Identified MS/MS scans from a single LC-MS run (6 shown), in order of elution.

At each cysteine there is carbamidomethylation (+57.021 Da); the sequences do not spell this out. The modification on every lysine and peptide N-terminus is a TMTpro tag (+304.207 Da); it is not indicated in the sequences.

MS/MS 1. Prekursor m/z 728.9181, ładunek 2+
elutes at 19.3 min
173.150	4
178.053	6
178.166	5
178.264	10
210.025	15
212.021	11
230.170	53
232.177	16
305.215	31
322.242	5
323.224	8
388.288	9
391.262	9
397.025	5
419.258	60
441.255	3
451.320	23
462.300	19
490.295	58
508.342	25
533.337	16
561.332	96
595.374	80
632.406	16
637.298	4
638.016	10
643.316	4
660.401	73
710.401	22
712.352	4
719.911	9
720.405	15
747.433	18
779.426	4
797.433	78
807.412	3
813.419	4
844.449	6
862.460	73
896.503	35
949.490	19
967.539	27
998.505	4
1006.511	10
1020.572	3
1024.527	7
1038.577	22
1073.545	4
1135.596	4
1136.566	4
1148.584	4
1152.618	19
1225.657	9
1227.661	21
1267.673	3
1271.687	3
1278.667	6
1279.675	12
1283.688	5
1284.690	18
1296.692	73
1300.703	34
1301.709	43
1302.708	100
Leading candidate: NAAVSDSGK - 99%
Ion assignments: tag ion 305.215, a1 391.262, b1 419.258, y1 451.320, a2 462.300, b2 490.295, y2 508.342, a3 533.337, b3 561.332, y3 595.374, a4 632.406, b4 660.401, y4 710.401, parent-18^2+ 719.911, parent-17^2+ 720.405, b5 747.433, y5-18 779.426, y5 797.433, b6-18 844.449, b6 862.460, y6 896.503, b7 949.490, y7 967.539, b8 1006.511, y8-18 1020.572, y8 1038.577

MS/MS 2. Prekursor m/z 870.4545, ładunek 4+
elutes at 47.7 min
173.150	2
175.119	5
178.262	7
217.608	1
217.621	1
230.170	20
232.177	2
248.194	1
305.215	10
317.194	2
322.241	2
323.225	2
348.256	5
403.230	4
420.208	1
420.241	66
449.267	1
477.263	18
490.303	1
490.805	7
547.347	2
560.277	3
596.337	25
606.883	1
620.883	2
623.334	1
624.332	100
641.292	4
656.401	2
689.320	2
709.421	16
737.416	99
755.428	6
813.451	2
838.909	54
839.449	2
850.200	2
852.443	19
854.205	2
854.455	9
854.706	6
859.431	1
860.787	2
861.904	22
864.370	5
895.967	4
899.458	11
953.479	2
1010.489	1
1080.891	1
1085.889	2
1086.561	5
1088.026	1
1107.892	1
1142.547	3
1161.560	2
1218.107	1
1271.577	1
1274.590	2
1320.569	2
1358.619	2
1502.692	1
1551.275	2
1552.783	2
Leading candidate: QKDIFAM[+15.9949]DDKSENEPIENEAAR - 90%
Ion assignments: y1 175.119, tag ion 305.215, y3 317.194, b3^2+ 490.805, b4^2+ 547.347, y5 560.277, b5^2+ 620.883, b6^2+ 656.401, y6 689.320, parent-64^4+ 854.455, parent-64^4+ isotope 854.706, b14^3+ 860.787, y13^2+ 895.967, y8 899.458, y14^2+ 953.479, y9-18 1010.489, y10 1142.547, y11 1271.577, y12 1358.619

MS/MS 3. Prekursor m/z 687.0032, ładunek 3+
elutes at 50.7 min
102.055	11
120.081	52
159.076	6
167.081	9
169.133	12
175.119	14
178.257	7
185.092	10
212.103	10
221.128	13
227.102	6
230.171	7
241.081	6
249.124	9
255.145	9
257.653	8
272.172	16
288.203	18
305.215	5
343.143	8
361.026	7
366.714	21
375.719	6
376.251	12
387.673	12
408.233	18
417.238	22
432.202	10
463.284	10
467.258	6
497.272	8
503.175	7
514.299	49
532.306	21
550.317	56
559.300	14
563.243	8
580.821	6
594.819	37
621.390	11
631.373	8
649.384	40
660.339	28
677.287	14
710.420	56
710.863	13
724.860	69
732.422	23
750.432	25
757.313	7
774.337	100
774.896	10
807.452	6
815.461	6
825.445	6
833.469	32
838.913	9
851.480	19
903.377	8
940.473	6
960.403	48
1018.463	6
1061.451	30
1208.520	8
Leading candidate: ASSVTTFTGEPNMCPR - 99%
Ion assignments: imm E 102.055, imm F 120.081, int(TG) 159.076, y1 175.119, int(PN) 212.103, int(TF-28) 221.128, int(EP) 227.102, int(TF) 249.124, y2-17 255.145, y2 272.172, tag ion 305.215, int(PNM) 343.143, b1 376.251, y6^2+ 387.673, y3 432.202, b2 463.284, int(PNMC) 503.175, b3-18 532.306, b3 550.317, y4 563.243, a4 621.390, b4-18 631.373, b4 649.384, y5 677.287, b5-18 732.422, b5 750.432, y6-17 757.313, y6 774.337, b6-18 833.469, b6 851.480, y7 903.377, y8 960.403, y9 1061.451, y10 1208.520

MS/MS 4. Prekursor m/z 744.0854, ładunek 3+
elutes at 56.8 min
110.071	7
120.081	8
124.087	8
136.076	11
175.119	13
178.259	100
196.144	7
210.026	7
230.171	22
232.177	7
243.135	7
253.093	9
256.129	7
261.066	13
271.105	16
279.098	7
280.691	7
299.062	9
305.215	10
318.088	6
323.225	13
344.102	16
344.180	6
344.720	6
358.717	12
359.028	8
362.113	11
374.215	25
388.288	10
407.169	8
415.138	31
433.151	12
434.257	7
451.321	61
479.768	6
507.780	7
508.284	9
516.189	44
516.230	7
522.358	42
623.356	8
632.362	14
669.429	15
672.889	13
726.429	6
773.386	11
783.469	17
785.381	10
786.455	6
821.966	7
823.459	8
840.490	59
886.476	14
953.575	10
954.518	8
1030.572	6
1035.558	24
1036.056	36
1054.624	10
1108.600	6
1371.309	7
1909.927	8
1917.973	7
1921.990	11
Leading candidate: EKEYSVLNAVDQAR - 90%
Ion assignments: imm Y 136.076, y1 175.119, tag ion 305.215, y3 374.215, b1 434.257, b5^2+ 623.356, b6^2+ 672.889, y7 773.386, b8^2+ 786.455, b9^2+ 821.966, y8 886.476

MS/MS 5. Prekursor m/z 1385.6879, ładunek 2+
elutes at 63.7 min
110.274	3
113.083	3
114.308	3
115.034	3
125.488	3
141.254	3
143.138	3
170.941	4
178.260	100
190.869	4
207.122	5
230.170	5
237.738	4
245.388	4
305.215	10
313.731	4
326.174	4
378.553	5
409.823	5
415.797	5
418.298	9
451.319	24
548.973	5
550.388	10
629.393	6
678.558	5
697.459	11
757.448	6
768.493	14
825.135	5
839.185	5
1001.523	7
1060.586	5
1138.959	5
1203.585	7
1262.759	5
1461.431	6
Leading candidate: LM[+15.9949]AGQEDSNGCINYEAFVK - 90%
Ion assignments: tag ion 305.215, b1 418.298, y1 451.319, y2 550.388, b4-64 629.393, y3 697.459, b5-64 757.448, y4 768.493, b7-64 1001.523

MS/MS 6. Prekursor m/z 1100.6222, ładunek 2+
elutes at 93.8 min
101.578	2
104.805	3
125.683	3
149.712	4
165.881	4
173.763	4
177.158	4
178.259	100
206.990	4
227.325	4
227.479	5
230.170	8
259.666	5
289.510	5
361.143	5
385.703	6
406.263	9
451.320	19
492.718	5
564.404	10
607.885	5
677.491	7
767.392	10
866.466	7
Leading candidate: TMTEVGGSVEDLILK - 90%
Ion assignments: b1 406.263, y1 451.320, y2 564.404, y3 677.491, b4 767.392, b5 866.466

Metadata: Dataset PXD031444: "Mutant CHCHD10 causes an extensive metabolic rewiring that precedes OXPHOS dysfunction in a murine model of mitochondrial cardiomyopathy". Taxon: Mus musculus. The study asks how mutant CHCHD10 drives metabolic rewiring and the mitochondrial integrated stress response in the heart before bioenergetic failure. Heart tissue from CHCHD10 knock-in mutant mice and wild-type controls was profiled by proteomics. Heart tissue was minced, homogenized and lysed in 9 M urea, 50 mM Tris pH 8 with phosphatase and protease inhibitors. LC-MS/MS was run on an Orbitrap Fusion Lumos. Experimental condition: material: heart. Proteins were cut into peptides with trypsin. The mass spectrometer used was Orbitrap Fusion Lumos, with HCD as the fragmentation method.